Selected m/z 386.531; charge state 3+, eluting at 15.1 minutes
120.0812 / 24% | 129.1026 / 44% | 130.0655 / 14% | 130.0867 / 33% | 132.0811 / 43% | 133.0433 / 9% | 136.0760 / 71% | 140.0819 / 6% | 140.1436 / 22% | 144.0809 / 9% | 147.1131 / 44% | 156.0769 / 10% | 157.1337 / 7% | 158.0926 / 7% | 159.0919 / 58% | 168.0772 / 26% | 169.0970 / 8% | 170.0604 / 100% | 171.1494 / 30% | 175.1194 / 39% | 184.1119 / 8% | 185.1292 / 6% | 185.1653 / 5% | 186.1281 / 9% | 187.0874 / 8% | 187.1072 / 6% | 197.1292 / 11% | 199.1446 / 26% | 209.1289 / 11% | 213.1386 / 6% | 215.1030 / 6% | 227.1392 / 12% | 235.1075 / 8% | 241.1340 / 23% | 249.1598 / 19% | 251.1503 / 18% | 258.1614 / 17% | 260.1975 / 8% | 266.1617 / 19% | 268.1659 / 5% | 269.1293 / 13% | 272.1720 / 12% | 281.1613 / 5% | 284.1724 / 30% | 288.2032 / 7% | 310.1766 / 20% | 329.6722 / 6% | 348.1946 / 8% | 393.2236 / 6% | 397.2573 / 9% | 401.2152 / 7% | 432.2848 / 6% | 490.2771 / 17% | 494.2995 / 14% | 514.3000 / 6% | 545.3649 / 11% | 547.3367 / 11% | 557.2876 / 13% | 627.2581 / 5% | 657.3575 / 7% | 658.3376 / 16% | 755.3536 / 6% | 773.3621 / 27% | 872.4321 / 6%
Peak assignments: {"147.1131": "y1 +K", "284.1724": "y2 +H", "397.2573": "y3 +L", "557.2876": "y4 +C[+57.0215]", "658.3376": "y5 +T", "329.6722": "y5 2+", "773.3621": "y6 +D", "872.4321": "y7 +V", "129.1026": "y1-H2O", "130.0867": "y1-NH3", "266.1617": "y2-H2O", "755.3536": "y6-H2O", "258.1614": "a2", "133.0433": "imm. C(cam)", "159.0919": "imm. W"}
Suggested sequence: WVVDTC[+57.0215]LHK (prob. 0.99)
Explained intensity: 30% | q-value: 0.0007 | Species: Homo sapiens | Measured neutral mass: 1156.571 Da | Order not shown by the fragments: W1-V2

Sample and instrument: The biological material was derived from Homo sapiens. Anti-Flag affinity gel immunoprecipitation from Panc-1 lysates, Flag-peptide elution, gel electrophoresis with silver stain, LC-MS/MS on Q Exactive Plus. The protease used was trypsin. Run on Q Exactive Plus, fragmented with HCD.